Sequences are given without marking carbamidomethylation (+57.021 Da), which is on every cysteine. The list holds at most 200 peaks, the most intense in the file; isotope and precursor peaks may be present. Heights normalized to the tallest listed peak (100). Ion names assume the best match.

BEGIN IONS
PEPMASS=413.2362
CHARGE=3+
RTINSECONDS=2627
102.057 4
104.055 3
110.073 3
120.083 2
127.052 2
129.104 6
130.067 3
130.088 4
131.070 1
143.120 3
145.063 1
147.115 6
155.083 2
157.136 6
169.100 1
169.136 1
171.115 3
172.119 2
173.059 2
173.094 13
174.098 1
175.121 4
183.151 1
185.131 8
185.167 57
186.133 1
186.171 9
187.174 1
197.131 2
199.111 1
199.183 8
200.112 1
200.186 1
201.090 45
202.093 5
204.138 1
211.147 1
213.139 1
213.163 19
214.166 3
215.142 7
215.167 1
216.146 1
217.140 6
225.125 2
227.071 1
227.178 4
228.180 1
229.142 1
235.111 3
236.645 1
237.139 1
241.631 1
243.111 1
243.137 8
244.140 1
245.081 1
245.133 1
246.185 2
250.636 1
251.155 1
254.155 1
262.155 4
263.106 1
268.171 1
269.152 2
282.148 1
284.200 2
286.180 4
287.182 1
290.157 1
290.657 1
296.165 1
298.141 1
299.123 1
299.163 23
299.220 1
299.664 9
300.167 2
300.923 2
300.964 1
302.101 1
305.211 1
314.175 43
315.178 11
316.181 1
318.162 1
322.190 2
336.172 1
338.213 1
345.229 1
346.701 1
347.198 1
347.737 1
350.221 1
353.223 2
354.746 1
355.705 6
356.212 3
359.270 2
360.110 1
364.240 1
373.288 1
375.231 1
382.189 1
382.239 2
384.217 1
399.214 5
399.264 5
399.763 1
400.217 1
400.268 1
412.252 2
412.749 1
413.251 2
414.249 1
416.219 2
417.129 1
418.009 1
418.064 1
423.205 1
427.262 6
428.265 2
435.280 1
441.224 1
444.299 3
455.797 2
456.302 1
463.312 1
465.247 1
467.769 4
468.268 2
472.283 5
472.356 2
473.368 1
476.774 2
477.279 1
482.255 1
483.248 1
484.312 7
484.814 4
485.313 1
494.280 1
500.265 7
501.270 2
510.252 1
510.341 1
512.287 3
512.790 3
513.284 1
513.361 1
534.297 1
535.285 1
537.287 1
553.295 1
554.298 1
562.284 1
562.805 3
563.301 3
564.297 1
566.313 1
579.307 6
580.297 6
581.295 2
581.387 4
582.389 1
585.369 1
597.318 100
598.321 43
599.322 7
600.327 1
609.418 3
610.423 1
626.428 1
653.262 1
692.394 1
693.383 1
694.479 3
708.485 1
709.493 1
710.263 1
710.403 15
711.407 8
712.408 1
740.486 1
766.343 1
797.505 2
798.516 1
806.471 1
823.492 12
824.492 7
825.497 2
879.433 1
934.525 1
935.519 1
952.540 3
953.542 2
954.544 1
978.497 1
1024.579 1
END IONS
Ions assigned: 147.115 (y1 +K) | 246.185 (y2 +V) | 359.270 (y3 +L) | 472.356 (y4 +L) | 609.418 (y5 +H) | 305.211 (y5^2) | 708.485 (y6 +V) | 354.746 (y6^2) | 534.297 (y9^2 +DED) | 562.805 (y10^2 +G) | 171.115 (b2 +IG) | 766.343 (b7) | 879.433 (b8 +L) | 129.104 (y1-18) | 130.088 (y1-17) | 537.287 (b10-18^2) | 143.120 (a2) | 102.057 (immonium E) | 110.073 (immonium H) | 610.423 (y5 13C) | 709.493 (y6 13C)
Sequence: IGDEDVHLLVK, 0.90
PTMs: none
Mass error: +12.4 ppm
Bonds covered: 8 of 10
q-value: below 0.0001
Order not shown by the fragments: D3-D5
Likely interfering peptide: VLAELLPTHSR, charge 3, m/z 412.58; its peaks: 175.121 (y1) | 213.163 (b2) | 262.155 (y2) | 284.200 (b3) | 399.214 (y3) | 500.265 (y4) | 597.318 (y5) | 710.403 (y6) | 823.492 (y7) | 952.540 (y8)

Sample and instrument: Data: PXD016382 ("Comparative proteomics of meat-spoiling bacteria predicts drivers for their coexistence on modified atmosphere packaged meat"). Recorded for this sample: material: bacterial cells; medium: meat simulation medium; time: exponential growth phase. Enzymatic digestion was performed using trypsin. How were the spectra acquired? On Q Exactive HF-X, using HCD.